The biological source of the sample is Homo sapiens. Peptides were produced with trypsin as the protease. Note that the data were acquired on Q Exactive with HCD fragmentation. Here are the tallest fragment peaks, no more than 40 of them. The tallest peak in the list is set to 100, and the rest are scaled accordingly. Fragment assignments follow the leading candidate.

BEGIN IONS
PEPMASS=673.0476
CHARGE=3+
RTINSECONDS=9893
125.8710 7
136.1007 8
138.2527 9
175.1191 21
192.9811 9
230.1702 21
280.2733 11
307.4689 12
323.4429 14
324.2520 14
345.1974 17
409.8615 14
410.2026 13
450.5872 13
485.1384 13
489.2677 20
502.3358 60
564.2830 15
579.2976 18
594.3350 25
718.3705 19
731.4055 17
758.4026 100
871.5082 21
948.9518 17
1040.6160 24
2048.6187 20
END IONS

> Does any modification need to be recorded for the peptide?
Yes. Modification entry: a TMT 6/10/11-plex tag on the N-terminus.

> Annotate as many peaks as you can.
175.1191: y1
502.3358: y4
731.4055: y6
1040.6160: y9
345.1974: b1
579.2976: b3
489.2677: b6(2+)
594.3350: b8(2+)
758.4026: b11(2+)
718.3705: b4-NH3
230.1702: cleaved tag

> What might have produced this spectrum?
{"[TMT6plex]-DFSRLEPLVNDLTLR": "confident"}

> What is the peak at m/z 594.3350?
For m/z 594.3350, the assignment is b8(2+): the first 8 residues (DFSRLEPL), charge 2+.

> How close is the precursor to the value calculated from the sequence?
The theoretical value, m/z 673.0475, yields a relative error of +0.1 ppm.

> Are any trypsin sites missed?
1 in total, after R4.